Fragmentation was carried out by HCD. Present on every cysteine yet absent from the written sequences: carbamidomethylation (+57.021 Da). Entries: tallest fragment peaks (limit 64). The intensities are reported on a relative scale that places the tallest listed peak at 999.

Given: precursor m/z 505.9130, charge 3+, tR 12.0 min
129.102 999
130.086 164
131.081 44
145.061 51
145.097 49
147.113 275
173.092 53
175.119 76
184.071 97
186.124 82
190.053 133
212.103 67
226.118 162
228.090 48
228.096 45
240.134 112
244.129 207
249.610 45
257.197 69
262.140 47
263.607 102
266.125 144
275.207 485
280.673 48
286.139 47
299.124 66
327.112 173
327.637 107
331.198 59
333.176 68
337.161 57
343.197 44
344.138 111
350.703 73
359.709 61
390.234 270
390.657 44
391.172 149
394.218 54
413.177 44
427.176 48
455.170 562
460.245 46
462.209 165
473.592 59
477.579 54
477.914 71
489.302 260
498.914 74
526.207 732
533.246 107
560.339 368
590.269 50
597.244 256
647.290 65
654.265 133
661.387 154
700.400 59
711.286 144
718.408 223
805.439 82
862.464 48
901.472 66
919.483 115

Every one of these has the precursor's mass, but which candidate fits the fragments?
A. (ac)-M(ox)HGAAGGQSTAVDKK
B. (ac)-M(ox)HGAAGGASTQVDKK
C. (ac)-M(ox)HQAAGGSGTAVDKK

C, which is (ac)-M(ox)HQAAGGSGTAVDKK. Matched fragment ions of the b and y series: 14 for A, 14 for B and 25 for C.

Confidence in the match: high, 99%
What each peak is:
- 147.11: y1 +K
- 275.21: y2 +K
- 390.23: y3 +D
- 489.30: y4 +V
- 560.34: y5 +A
- 280.67: y5++
- 661.39: y6 +T
- 331.20: y6++
- 718.41: y7 +G
- 359.71: y7++
- 805.44: y8 +S
- 862.46: y9 +G
- 919.48: y10 +G
- 460.25: y10++
- 190.05: b1 +(ac)-M(ox)
- 327.11: b2 +H
- 455.17: b3 +Q
- 228.09: b3++
- 526.21: b4 +A
- 263.61: b4++
- 597.24: b5 +A
- 299.12: b5++
- 654.27: b6 +G
- 327.64: b6++
- 711.29: b7 +G
- 129.10: y1-H2O
- 130.09: y1-NH3
- 257.20: y2-H2O
- 700.40: y7-H2O
- 350.70: y7-H2O++
- 394.22: y8-H2O++
- 901.47: y10-H2O
- 391.17: b3-CH4SO
- 462.21: b4-CH4SO
- 533.25: b5-CH4SO
- 590.27: b6-CH4SO
- 647.29: b7-CH4SO
- 390.66: b8-H2O++
- 427.18: a3
- 145.06: int GS
- 145.10: int TA-CO
- 173.09: int TA
- 244.13: int DK
- 266.13: int HQ
- 286.14: int AVD
- 337.16: int HQA
- 343.20: int VDK